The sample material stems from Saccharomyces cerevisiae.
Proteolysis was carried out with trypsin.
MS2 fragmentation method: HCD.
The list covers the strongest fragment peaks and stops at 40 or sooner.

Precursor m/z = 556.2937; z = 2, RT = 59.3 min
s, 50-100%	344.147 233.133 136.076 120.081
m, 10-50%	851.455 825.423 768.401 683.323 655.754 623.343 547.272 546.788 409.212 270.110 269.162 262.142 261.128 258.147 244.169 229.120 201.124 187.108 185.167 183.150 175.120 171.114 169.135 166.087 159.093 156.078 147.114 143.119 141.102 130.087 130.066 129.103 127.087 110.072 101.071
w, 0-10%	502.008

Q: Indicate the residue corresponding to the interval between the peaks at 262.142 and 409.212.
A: Peak-to-peak difference 147.070; matches phenylalanine (F), residue mass 147.068.

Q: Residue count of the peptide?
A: Its length is 9 residues.

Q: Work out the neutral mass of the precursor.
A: Evaluating 2 × (m/z − 1.00728) gives 1110.573 Da.

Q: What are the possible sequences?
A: M[+15.9949]ILDTIFDK (very high)

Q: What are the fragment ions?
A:
147.114 y1 +K
262.142 y2 +D
409.212 y3 +F
623.343 y5 +TI
851.455 y7 +LD
261.128 b2 +M[+15.9949]I
129.103 y1-H2O
130.087 y1-NH3
233.133 a2
120.081 imm. F

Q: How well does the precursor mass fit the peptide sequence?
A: The calculated m/z is 556.2888, so the error is +8.8 ppm.

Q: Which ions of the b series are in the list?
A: b2.

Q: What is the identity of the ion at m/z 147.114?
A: m/z 147.114 is labelled y1, which refers to the last residue (K), charge 1+.

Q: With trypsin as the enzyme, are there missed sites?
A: No missed sites.